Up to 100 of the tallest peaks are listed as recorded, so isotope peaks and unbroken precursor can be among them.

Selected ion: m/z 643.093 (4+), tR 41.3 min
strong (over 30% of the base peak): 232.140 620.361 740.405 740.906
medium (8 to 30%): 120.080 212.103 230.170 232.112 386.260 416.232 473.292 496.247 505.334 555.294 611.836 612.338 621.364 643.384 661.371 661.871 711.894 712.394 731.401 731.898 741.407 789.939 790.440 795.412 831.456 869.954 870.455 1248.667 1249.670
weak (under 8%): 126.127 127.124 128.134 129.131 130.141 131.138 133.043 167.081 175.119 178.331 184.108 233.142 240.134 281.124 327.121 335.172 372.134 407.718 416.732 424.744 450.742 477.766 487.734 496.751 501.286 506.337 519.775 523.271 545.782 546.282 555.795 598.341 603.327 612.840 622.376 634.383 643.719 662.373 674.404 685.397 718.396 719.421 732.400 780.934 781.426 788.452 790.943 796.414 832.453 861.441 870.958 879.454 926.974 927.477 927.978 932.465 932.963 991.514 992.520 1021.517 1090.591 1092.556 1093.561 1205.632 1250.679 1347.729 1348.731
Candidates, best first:
#1 FK[TMT6plex]DPNC[Carbamidomethyl]VGTVLASRPHTLDGR	99%
Modifications: a TMT 6/10/11-plex tag on K2 and carbamidomethylation on C6
Matched intensity: 81%
Backbone bonds with an ion: 14 of 20
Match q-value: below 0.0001
Protein match: DAZ-associated protein 1 (DAZAP1, Q96EP5)
Protein's organism: Homo sapiens
Order not shown by the fragments: F1-K2, S13-R14, P15-D19
Annotated peaks: 120.080 is imm. F; 126.127 is tag reporter; 127.124 is tag reporter; 128.134 is tag reporter; 129.131 is tag reporter; 130.141 is tag reporter; 131.138 is tag reporter; 133.043 is imm. C(cam); 175.119 is y1; 184.108 is int(PN-CO); 212.103 is int(PN); 230.170 is tag ion; 232.140 is y2; 233.142 is y2 isotope; 372.134 is int(PNC[Carbamidomethyl]); 407.718 is b5-NH3++; 416.232 is b5++; 416.732 is b5++ isotope; 473.292 is int(K[TMT6plex]D); 487.734 is b6-NH3++; 496.247 is b6++; 496.751 is b6++ isotope; 505.334 is b2; 506.337 is b2 isotope; 519.775 is y9++; 545.782 is b7++; 546.282 is b7++ isotope; 555.294 is y10++; 555.795 is y10++ isotope; 611.836 is y11++; 612.338 is y11++ isotope; 612.840 is y11++ 2nd isotope; 620.361 is b3; 621.364 is b3 isotope; 661.371 is y12++; 661.871 is y12++ isotope; 662.373 is y12++ 2nd isotope; 711.894 is y13++; 712.394 is y13++ isotope; 731.401 is y14-H2O++; 731.898 is y14-NH3++; 732.400 is y14-NH3++ isotope; 740.405 is y14++; 740.906 is y14++ isotope; 741.407 is y14++ 2nd isotope; 780.934 is y15-H2O++; 781.426 is y15-NH3++; 789.939 is y15++; 790.440 is y15++ isotope; 790.943 is y15++ 2nd isotope; 795.412 is y7; 796.414 is y7 isotope; 831.456 is b5; 832.453 is b5 isotope; 861.441 is y16-NH3++; 869.954 is y16++; 870.455 is y16++ isotope; 870.958 is y16++ 2nd isotope; 926.974 is y17++; 927.477 is y17++ isotope; 927.978 is y17++ 2nd isotope; 1021.517 is y9-NH3; 1092.556 is y10-NH3; 1093.561 is y10-NH3 isotope; 1205.632 is y11-NH3

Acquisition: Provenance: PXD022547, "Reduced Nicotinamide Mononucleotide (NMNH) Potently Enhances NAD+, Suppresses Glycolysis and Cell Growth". Origin (species): Homo sapiens. Experimental condition: material: cultured cells. Digestion: trypsin. Acquired on Orbitrap Fusion Lumos with HCD.